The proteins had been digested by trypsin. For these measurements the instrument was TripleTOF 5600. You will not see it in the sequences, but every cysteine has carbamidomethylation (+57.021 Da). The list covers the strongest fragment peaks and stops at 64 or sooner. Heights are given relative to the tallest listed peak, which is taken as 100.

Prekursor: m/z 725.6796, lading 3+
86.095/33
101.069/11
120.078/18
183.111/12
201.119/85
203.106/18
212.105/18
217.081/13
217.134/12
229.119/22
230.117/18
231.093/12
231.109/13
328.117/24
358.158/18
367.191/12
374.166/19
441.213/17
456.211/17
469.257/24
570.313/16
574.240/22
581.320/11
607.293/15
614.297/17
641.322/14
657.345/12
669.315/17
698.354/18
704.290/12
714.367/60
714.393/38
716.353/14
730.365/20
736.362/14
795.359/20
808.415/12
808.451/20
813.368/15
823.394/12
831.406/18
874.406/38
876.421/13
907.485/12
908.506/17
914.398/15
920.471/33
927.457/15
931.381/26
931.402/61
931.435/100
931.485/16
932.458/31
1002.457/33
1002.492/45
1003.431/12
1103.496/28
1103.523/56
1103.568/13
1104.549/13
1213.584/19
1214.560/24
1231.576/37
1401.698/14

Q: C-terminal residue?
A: Arginine, written R.

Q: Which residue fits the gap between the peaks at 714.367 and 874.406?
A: Subtraction gives 160.039, which matches the residue mass of cysteine (C) with carbamidomethylation (160.031).

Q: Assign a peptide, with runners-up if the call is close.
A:
  DIEDTLSGIQTAGCGSTFFR, 0.99

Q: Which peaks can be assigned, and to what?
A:
immonium L/I	86.095
int TAG-H2O	212.105
b2	229.119
int TAG	230.117
b3	358.158
y3	469.257
y4	570.313
b5	574.240
y5	657.345
b6-H2O	669.315
y6	714.367
b8-H2O	813.368
y7	874.406
y8-NH3	914.398
y8	931.402
y9	1002.457
y10	1103.496
y11-NH3	1214.560
y11	1231.576
y13	1401.698